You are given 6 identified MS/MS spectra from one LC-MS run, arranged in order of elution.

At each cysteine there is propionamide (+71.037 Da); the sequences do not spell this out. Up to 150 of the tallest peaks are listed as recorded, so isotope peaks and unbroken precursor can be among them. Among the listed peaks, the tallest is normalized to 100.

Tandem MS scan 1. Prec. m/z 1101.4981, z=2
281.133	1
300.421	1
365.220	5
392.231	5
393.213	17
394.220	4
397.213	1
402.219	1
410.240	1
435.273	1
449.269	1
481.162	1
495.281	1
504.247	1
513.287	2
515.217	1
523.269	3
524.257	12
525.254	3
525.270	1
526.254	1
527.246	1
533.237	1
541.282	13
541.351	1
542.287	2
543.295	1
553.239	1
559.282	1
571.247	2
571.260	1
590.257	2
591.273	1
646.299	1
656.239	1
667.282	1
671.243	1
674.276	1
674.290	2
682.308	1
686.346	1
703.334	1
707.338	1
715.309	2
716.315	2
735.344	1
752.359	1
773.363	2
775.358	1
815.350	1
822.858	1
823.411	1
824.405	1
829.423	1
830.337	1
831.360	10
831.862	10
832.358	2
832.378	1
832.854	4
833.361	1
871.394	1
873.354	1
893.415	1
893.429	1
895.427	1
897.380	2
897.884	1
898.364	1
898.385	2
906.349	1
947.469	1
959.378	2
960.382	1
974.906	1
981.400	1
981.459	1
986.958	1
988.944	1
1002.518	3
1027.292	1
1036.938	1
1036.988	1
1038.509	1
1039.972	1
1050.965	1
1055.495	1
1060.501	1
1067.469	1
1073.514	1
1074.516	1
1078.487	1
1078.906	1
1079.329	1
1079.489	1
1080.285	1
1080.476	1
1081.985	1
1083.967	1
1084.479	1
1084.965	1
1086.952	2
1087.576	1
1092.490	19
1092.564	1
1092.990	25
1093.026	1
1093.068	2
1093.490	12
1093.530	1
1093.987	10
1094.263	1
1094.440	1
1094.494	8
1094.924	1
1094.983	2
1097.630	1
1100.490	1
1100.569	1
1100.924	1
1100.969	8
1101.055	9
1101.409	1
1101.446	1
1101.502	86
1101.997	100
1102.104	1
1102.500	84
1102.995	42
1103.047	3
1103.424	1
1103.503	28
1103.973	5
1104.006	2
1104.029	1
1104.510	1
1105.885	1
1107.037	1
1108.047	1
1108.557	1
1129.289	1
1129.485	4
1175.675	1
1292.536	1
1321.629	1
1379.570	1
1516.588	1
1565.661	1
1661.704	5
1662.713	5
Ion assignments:
392.231,b4-H2O
393.213,b4-NH3
394.220,b4-NH3 iso1
397.213,y3
410.240,b4
513.287,a5
523.269,b5-H2O
524.257,b5-NH3
533.237,int(PGQSY)
541.282,b5
542.287,b5 iso1
543.295,b5 iso2
553.239,y4-H2O
571.260,y4
590.257,int(PGQSYG)
715.309,y6
716.315,y6 iso1
822.858,y15-NH3++
823.411,b8
830.337,y7
831.360,y15++
831.862,y15++ iso1
832.358,y15++ iso2
832.854,y15++ iso3
893.429,b9-NH3
959.378,y8
960.382,y8 iso1
988.944,y18++
1055.495,b10-H2O
1073.514,b10
1074.516,b10 iso1
1092.490,precursor-H2O++
1092.990,precursor-H2O++ iso1
1093.490,precursor-H2O++ iso2
1093.987,precursor-H2O++ iso3
1101.502,precursor++
1101.997,precursor++ iso1
1102.500,precursor++ iso2
1102.995,precursor++ iso3
1129.485,y10
1292.536,y11
1379.570,y12
1661.704,y15
1662.713,y15 iso1
Putative IDs:
- QPAIMPGQSYGLEDGSCSYK (confidence 99%)
Mods: only the fixed ones | Chemical formula: C94H144N24O33S2 | Mass error: +2.2 ppm | Intensity explained: 75% | From protein: Heterogeneous nuclear ribonucleoprotein L (HNRNPL, P14866) | Taxon: Homo sapiens | Neutral mass: 2200.982 Da

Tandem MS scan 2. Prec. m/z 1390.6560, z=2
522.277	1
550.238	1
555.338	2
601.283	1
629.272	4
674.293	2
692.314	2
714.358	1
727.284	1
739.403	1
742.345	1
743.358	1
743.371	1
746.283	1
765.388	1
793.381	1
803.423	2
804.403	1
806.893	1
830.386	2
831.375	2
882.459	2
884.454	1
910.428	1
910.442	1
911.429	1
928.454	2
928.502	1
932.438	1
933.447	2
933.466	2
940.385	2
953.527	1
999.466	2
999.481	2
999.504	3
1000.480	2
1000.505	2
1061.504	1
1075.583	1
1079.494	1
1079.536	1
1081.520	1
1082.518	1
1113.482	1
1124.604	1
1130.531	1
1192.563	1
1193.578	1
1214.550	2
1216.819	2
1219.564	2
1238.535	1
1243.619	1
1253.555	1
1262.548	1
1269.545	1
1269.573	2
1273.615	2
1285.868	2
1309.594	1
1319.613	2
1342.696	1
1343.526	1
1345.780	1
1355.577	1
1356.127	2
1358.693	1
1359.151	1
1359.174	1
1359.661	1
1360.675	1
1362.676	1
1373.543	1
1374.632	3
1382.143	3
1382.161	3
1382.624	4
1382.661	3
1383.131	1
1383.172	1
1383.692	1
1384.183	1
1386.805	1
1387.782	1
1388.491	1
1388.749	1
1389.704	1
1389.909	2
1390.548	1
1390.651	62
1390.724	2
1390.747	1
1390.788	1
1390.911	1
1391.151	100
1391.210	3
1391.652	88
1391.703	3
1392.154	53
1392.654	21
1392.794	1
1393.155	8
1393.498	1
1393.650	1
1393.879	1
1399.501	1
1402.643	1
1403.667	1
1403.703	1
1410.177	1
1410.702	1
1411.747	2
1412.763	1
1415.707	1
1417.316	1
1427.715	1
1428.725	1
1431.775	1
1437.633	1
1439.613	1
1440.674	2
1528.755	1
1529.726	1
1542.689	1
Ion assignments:
629.272,b5
714.358,a6
742.345,b6
803.423,y7
910.442,b8-H2O
928.454,b8
932.438,y8
999.481,b9
1000.480,b9 iso1
1061.504,y9-H2O
1079.536,y9
1130.531,b20++
1253.555,y10
1273.615,y22++
1342.696,b12
1382.143,precursor-NH3++
Putative IDs:
- AYHEQLSVAEITNACFEPANQM[Oxidation]VK (confidence 90%)
Mods: oxidation on M22 | Chemical formula: C120H186N32O40S2 | Mass error: +1.0 ppm | Intensity explained: 5% | Neutral mass: 2779.297 Da

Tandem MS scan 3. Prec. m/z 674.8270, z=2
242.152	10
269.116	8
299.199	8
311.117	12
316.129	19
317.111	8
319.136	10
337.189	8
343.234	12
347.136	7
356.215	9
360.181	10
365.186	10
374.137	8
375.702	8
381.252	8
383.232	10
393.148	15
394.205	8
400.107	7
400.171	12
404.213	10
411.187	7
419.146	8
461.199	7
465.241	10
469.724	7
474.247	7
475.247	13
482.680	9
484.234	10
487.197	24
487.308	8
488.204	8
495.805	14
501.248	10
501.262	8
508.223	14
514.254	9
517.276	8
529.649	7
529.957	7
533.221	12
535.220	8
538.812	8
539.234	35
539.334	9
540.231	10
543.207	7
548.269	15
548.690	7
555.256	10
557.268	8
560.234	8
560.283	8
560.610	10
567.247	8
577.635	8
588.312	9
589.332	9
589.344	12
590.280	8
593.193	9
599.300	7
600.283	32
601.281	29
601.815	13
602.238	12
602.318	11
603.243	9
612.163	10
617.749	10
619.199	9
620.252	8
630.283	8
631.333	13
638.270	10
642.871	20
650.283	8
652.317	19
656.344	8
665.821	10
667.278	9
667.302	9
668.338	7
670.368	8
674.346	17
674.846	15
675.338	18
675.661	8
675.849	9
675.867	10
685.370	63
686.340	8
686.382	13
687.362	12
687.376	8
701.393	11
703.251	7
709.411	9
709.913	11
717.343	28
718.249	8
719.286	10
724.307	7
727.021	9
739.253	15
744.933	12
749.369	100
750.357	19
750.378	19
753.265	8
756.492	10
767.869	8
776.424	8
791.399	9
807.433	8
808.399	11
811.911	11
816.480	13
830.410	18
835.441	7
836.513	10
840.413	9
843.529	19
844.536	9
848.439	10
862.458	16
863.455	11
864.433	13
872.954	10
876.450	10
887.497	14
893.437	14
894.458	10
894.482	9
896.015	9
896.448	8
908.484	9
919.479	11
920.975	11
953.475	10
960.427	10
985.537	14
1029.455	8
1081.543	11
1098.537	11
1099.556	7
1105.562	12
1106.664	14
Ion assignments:
316.129,b3
365.186,y3
487.197,b5
488.204,b5 iso1
539.234,y4
600.283,b6
652.317,y5
665.821,precursor-H2O++
685.370,y6-CH4SO
749.369,y6
750.378,y6 iso1
862.458,y7
863.455,y7 iso1
Putative IDs:
- [Gln->pyro-Glu]-QGFGNLPICM[Oxidation]AK (confidence 99%)
Mods: cyclisation to pyroglutamate on the N-terminus and oxidation on M10 | Chemical formula: C59H93N15O17S2 | Mass error: +5.9 ppm | Intensity explained: 21% | Neutral mass: 1347.639 Da

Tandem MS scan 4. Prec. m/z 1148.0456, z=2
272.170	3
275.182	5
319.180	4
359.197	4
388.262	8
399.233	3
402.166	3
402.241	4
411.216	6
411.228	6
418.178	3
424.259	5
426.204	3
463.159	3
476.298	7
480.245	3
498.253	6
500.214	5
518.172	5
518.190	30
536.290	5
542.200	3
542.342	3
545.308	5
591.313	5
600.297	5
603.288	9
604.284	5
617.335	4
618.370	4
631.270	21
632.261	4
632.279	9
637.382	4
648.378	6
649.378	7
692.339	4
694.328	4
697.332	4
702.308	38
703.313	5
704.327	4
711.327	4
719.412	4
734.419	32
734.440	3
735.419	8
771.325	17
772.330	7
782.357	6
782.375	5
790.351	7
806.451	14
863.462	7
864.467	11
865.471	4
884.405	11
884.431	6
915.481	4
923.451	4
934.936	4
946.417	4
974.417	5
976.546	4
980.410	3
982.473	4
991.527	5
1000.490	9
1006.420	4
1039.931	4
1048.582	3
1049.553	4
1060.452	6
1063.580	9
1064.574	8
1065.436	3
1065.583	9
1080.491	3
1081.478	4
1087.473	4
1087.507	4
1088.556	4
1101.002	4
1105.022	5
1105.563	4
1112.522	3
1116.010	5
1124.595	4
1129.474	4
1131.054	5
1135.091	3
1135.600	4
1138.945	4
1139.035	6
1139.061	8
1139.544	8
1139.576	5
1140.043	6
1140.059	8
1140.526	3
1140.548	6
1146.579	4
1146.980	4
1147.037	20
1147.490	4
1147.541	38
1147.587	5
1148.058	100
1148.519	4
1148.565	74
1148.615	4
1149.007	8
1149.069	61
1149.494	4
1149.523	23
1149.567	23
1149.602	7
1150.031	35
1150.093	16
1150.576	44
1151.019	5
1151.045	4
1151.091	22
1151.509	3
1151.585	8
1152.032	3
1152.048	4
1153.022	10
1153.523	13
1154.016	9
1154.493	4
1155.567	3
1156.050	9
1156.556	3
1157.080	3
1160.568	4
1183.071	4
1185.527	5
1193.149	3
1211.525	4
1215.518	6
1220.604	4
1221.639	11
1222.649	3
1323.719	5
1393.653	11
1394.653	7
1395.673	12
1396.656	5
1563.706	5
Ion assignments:
388.262,y3
518.190,b5
631.270,b6
632.279,b6 iso1
648.378,y5
697.332,y14++
702.308,b7
703.313,b7 iso1
719.412,y6
771.325,b8-H2O
772.330,b8-H2O iso1
806.451,y7
884.405,b9-H2O
991.527,y10
1088.556,y12-NH3
1105.563,y12
1139.035,precursor-H2O++
1139.544,precursor-H2O++ iso1
1140.043,precursor-H2O++ iso2
1140.548,precursor-H2O++ iso3
1393.653,y14
1394.653,y14 iso1
Putative IDs:
- [Gln->pyro-Glu]-QGEYGLASICNGGGGASAM[Oxidation]LIQK (confidence 90%)
Mods: cyclisation to pyroglutamate on the N-terminus and oxidation on M19 | Chemical formula: C96H155N27O34S2 | Mass error: +4.2 ppm | Intensity explained: 18% | From protein: Acetyl-CoA acetyltransferase, mitochondrial (ACAT1, P24752) | Taxon: Homo sapiens | Neutral mass: 2294.077 Da

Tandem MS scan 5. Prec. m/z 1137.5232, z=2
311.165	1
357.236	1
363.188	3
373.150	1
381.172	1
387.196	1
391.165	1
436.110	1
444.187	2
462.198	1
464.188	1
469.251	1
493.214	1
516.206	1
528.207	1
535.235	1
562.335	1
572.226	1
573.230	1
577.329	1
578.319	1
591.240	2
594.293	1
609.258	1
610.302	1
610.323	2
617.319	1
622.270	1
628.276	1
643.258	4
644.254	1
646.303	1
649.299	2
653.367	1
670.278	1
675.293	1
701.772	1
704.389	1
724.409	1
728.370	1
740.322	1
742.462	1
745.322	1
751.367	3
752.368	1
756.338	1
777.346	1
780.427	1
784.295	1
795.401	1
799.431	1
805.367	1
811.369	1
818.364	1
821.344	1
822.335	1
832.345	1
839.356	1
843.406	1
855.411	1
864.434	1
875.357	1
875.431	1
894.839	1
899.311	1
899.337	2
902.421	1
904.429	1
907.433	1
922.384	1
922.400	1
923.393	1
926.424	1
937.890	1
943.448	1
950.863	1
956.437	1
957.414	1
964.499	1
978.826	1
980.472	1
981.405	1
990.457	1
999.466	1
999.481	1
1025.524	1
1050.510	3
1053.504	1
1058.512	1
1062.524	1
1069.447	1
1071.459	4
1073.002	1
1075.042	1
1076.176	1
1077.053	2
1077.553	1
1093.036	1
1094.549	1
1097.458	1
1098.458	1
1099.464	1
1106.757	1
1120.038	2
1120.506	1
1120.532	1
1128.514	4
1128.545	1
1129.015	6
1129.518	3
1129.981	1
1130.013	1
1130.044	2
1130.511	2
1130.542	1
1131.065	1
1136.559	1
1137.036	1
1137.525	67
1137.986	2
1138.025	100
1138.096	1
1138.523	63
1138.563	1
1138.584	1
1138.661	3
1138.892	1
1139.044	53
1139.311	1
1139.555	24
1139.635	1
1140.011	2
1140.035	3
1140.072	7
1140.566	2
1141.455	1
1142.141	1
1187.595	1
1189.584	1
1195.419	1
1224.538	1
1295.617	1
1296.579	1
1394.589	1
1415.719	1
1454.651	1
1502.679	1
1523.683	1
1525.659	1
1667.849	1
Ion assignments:
363.188,y3
373.150,b3-H2O
391.165,b3
444.187,b4-H2O
462.198,b4
573.230,b5-H2O
577.329,y5
591.240,b5
594.293,y10++
751.367,y6
752.368,y6 iso1
811.369,a7
821.344,b7-H2O
822.335,b7-NH3
839.356,b7
864.434,y7
922.400,b8-H2O
923.393,b8-NH3
956.437,b16++
990.457,y17-H2O++
999.481,y17++
1050.510,y9
1069.447,b9-H2O
1073.002,y18++
1128.514,precursor-H2O++
1129.015,precursor-H2O++ iso1
1129.518,precursor-H2O++ iso2
1130.013,precursor-H2O++ iso3
1137.525,precursor++
1138.025,precursor++ iso1
1138.523,precursor++ iso2
1187.595,y10
1224.538,b10
1523.683,b13
Putative IDs:
- EFNAETFTFHADICTLSEK (confidence 99%)
Mods: only the fixed ones | Chemical formula: C101H148N24O34S | Mass error: +0.4 ppm | Intensity explained: 57% | From protein: Albumin (ALB, P02768) | Taxon: Homo sapiens | Neutral mass: 2273.032 Da

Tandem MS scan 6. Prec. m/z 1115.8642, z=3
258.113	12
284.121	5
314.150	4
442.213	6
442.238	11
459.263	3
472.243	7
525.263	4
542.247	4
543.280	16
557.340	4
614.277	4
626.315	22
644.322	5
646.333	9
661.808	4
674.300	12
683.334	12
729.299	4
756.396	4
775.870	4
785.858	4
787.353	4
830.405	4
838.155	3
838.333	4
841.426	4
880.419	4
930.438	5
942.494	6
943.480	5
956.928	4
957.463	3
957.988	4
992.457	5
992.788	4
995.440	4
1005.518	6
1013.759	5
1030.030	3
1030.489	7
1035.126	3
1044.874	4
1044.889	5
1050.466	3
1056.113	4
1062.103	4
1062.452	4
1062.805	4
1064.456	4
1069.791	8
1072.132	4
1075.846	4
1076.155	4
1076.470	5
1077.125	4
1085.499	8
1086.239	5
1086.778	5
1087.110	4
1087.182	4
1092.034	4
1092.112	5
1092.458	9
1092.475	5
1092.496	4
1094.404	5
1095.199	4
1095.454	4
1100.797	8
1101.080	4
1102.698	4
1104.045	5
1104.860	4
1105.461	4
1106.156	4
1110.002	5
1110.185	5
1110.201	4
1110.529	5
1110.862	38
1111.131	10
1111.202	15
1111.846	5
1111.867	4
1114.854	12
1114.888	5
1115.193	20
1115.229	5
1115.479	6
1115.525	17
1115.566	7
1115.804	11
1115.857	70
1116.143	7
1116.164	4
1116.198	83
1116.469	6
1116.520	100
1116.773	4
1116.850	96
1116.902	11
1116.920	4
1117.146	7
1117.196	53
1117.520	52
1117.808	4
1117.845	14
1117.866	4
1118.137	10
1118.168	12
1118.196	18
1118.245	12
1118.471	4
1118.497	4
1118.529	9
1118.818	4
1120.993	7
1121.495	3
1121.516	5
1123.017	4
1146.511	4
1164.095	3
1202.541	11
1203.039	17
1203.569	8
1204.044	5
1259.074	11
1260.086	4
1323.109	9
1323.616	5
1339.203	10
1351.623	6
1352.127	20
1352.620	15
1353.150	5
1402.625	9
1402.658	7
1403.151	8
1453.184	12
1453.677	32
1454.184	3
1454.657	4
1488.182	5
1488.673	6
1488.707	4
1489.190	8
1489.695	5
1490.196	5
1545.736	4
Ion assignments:
258.113,b3
442.238,b5
472.243,y9-NH3++
525.263,b6-H2O
543.280,b6
626.315,b7-H2O
644.322,b7
683.334,b8-H2O
785.858,y14++
942.494,b10
943.480,y9-NH3
956.928,y18++
1076.470,y20-H2O++
1085.499,y20++
1092.496,b21-H2O++
1110.201,precursor-NH3+++
1110.529,precursor-NH3+++ iso1
1115.857,precursor+++
1116.198,precursor+++ iso1
1120.993,y21++
1121.495,y21++ iso1
1202.541,y22++
1203.039,y22++ iso1
1259.074,y23++
1323.109,y24++
1323.616,y24++ iso1
1351.623,y25++
1488.182,y28++
1488.673,y28++ iso1
Putative IDs:
- GAEIATTGQLYAAWDGGLDHCSPGWLADGSVR (confidence 90%)
Mods: only the fixed ones | Chemical formula: C146H217N41O48S | Mass error: +5.6 ppm | Intensity explained: 26% | From protein: Brevican core protein (BCAN, Q96GW7) | Taxon: Homo sapiens | Neutral mass: 3344.571 Da

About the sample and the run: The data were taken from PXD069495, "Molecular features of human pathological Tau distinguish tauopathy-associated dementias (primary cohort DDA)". Sample from Homo sapiens. Sample details: material: cerebral cortex; clinical group: chronic traumatic encephalopathy; extract: sarkosyl-insoluble fraction. Proteolysis: trypsin. Acquisition instrument: timsTOF Pro.